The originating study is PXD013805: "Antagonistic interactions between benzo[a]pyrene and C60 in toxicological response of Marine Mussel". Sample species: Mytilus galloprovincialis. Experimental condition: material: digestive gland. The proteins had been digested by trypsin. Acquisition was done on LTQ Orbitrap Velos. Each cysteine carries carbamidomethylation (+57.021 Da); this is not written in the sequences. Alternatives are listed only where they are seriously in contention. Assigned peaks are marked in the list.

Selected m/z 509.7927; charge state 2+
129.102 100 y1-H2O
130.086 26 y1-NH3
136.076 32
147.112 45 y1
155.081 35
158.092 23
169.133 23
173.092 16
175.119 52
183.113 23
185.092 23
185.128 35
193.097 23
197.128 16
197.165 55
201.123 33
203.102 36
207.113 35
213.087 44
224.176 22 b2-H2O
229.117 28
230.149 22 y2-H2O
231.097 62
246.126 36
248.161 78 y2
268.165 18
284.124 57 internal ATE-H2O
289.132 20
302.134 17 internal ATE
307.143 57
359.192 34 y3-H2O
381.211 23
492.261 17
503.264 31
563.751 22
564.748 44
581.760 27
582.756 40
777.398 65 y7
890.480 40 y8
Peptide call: KLATEVETK (confidence 99%)
Calculated mass: 1017.5706 Da
Precursor error: +0.2 ppm
Share of listed intensity explained: 35%
Bonds covered: 4 of 8
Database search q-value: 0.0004
Measured neutral mass: 1017.571 Da